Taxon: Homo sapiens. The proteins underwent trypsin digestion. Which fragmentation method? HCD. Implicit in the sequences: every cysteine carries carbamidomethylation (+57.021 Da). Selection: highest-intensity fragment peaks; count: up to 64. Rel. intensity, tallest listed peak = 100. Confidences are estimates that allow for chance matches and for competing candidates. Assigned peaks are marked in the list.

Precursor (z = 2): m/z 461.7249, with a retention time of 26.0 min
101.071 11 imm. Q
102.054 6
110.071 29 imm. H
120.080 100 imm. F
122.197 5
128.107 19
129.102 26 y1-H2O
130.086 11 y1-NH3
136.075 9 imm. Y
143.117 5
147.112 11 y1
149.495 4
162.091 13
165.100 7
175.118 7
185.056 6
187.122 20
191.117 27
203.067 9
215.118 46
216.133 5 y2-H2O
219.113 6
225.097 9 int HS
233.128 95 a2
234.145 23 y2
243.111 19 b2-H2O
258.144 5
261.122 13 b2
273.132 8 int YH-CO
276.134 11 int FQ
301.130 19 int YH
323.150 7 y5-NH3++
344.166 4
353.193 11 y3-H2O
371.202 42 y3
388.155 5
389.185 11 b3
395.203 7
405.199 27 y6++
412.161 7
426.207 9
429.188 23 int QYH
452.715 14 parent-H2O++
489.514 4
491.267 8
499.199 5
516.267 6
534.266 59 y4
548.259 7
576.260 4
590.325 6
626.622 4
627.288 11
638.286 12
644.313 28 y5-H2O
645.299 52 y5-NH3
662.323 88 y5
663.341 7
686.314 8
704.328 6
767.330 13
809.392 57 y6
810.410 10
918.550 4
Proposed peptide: [+42.0106]-AFQYHSK - very high
Calculated monoisotopic mass: 921.4345 Da
Bond coverage: 6 of 6
Residues the ladder does not order: none